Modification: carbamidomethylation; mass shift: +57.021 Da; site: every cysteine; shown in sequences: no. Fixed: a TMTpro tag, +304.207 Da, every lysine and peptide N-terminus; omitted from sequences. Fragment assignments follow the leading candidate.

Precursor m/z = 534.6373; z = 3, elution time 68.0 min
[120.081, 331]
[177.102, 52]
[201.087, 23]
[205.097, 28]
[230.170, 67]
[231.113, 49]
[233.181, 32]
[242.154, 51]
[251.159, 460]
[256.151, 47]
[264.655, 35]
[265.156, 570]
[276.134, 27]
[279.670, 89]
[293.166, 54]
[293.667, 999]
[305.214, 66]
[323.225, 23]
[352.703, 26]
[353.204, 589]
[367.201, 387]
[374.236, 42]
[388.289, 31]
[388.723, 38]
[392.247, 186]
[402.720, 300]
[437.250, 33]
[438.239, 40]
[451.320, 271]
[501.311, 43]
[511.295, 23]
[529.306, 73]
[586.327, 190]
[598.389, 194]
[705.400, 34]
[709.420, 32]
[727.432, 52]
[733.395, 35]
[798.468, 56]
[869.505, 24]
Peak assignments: 451.320 -> y1 +K | 598.389 -> y2 +F | 727.432 -> y3 +E | 798.468 -> y4 +A | 869.505 -> y5 +A | 392.247 -> b1 +S | 529.306 -> b2 +H | 265.156 -> b2++ | 586.327 -> b3 +G | 293.667 -> b3++ | 733.395 -> b4 +F | 367.201 -> b4++ | 402.720 -> b5++ +A | 438.239 -> b6++ +A | 709.420 -> y3-H2O | 511.295 -> b2-H2O | 256.151 -> b2-H2O++ | 501.311 -> a2 | 705.400 -> a4 | 177.102 -> internal-GF-CO | 201.087 -> internal-AE | 205.097 -> internal-GF | 276.134 -> internal-GFA | 120.081 -> imm. F | 305.214 -> tag ion
Leading candidate: SHGFAAEFK
Match probability: 0.99
Molecular formula: C62[13C]14H114N14[15N]4O19
Calculated monoisotopic mass: 1600.8859 Da
Mass error: +2.6 ppm
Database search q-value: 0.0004
Observed mass: 1600.890 Da

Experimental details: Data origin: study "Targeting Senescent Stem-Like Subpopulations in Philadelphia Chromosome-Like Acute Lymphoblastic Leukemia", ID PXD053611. This sample is of Mus musculus origin. Experimental condition: run type: fraction series; material: leukemia cells from xenograft; health: CRLF2-rearranged Ph-like B-cell acute lymphoblastic leukemia; treatment: ruxolitinib in vivo; extract: TiO2 phosphopeptide enrichment; mixed channels: ruxolitinib 0, 3, 7, 28, 56 days in two xenograft models; fraction: 13. Digestion was done with trypsin. Mass spectrometer Q Exactive HF, fragmentation HCD.